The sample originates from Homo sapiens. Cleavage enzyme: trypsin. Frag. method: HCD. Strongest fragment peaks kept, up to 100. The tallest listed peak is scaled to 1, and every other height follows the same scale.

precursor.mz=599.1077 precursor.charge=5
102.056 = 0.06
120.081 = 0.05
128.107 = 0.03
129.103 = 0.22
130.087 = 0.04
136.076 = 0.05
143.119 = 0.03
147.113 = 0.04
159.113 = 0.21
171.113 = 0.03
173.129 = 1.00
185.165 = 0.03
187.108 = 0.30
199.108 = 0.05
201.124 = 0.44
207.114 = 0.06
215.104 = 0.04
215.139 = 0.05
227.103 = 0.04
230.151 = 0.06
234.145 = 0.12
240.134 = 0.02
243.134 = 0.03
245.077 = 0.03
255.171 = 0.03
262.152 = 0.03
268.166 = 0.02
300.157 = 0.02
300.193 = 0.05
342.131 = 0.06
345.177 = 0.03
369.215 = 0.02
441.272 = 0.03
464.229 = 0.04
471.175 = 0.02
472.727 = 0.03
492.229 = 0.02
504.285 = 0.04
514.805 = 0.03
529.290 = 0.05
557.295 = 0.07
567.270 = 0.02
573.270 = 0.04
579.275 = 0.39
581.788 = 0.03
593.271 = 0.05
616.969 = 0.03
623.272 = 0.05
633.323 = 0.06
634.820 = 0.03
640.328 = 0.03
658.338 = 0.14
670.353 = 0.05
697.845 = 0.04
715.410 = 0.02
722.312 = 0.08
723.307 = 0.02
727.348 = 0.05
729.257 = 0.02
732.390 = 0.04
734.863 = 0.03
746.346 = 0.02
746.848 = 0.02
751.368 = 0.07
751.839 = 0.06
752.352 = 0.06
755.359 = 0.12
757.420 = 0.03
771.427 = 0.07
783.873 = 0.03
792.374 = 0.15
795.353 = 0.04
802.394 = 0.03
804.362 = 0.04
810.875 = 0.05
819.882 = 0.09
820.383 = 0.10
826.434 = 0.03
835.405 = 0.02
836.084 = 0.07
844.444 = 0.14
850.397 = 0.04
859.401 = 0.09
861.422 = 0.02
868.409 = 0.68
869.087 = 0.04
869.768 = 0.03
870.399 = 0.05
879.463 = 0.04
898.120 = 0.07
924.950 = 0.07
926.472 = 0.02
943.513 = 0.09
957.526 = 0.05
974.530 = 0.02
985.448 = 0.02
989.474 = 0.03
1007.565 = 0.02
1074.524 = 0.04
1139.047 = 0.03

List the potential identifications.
{"SLVSVTKEGLELPEDEEEKKKMEESK": "firm"}

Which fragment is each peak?
mz,ion
102.056,imm(E)
129.103,y(1)-18
130.087,y(1)-17
143.119,internal GL-28
147.113,y(1)
159.113,internal VS-28
171.113,internal GL
173.129,a(2)
187.108,internal VS
199.108,internal PE-28
201.124,b(2)
215.139,internal LE-28
227.103,internal PE
230.151,internal TK
234.145,y(2)
243.134,internal LE
245.077,internal ED
300.157,internal EGL
300.193,b(3)
342.131,internal PED
345.177,y(3)-18
369.215,b(4)-18
471.175,internal PEDE
492.229,y(4)
504.285,y(8)^2+
579.275,y(14)^3+
616.969,y(15)^3+
623.272,y(5)
633.323,y(10)^2+
697.845,y(11)^2+
729.257,internal PEDEEE
746.848,y(12)-17^2+
751.368,y(6)
755.359,y(12)^2+
802.394,y(20)^3+
810.875,y(13)-18^2+
819.882,y(13)^2+
820.383,y(13)^2+ isotope
836.084,y(21)^3+
859.401,y(14)-18^2+
868.409,y(14)^2+
879.463,y(7)
898.120,y(23)^3+
924.950,y(15)^2+
989.474,y(16)^2+
1007.565,y(8)
1074.524,y(18)^2+
1139.047,y(19)^2+

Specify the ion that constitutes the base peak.
mz=173.129; ion=a(2); description=the first 2 residues (SL), charge 1+, minus CO

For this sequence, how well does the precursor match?
Taking 599.1074 as the calculated m/z, the error equals +0.5 ppm.